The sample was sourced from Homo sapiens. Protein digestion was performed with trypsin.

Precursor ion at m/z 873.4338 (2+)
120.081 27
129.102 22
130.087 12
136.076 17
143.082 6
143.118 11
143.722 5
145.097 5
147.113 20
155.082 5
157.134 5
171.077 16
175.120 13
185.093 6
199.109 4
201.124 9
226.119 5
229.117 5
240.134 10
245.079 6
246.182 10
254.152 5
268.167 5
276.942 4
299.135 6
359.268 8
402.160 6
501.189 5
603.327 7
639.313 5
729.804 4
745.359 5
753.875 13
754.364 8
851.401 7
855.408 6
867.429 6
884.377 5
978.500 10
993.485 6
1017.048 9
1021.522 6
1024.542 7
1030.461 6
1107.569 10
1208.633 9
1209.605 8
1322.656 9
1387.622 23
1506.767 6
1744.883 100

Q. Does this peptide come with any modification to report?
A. Yep: cyclisation to pyroglutamate on the N-terminus.

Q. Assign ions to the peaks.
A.
- y1, 147.113
- y2, 246.182
- y3, 359.268
- y5, 603.327
- y8, 978.500
- y9, 1107.569
- y10, 1208.633
- y11, 1322.656
- y13, 1506.767
- y13^2+, 753.875
- b2, 240.134
- b6, 639.313
- b9, 1030.461
- b12, 1387.622
- y1-H2O, 129.102
- y1-NH3, 130.087
- y13-NH3^2+, 745.359
- PSN internal, 299.135
- imm F, 120.081

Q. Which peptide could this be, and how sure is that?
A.
#1 [-17.0265]-QKPSNTEDFIEDIVK (prob. 0.99)

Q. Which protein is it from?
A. ATP-dependent DNA helicase Q1 (RECQL, P46063), residues 292 to 306.

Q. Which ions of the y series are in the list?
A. y1, y2, y3, y5, y8, y9, y10, y11 and y13.